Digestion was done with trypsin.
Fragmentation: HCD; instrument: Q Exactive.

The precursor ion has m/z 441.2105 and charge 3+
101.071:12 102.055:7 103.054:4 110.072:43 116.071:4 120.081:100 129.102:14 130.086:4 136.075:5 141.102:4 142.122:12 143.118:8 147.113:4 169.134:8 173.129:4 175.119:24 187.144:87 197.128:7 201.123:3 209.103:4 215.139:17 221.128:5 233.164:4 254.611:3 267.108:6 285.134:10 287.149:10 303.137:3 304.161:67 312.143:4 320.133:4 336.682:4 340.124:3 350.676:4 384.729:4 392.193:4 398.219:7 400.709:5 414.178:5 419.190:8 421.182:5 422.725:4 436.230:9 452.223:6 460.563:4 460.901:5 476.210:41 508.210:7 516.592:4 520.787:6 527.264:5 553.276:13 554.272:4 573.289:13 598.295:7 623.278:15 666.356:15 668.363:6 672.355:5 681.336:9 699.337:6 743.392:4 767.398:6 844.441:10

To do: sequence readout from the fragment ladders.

Charge 3+ and m/z 441.2105 put the neutral mass of the precursor at 1320.610 Da.

Take water plus a proton (19.018) as the start and read the y series from the C-terminus:
y1 175.119: +156.101 = R
y2 304.161: +129.042 = E
y3 419.190: +115.029 = D
y4 476.210: +57.020 = G
y5 623.278: +147.068 = F
Last y ion to whole peptide (MH+): 698.34 = a gap (residues unknown)

b ladder, read from the N-terminal end, beginning with a proton (1.007):
b(n) 398.219: +397.212 = a gap (residues unknown)
b(n) 527.264: +129.045 = E
b(n) 598.295: +71.031 = A

Joining the ladders at b 598.295 and y 623.278: 101.05 = T

From these steps alone: [gap 397.212]EATFGDER.

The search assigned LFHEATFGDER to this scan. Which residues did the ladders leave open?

397.212 = LFH (calculated 397.211)
Calculated mass 1320.610 Da; observed 1320.610 Da.

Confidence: 0.99
Fragment ions: 120.081 is immonium F, 304.161 is y2, 110.072 is immonium H, 476.210 is y4, 175.119 is y1, 623.278 is y5, 285.134 is int. FH, 681.336 is b6-H2O, 419.190 is y3, 398.219 is b3, 102.055 is immonium E, 598.295 is b5, 452.223 is b8++, 267.108 is int. HE, 527.264 is b4, 414.178 is int. FHE, 312.143 is y5++, 233.164 is a2, 303.137 is y5-H2O++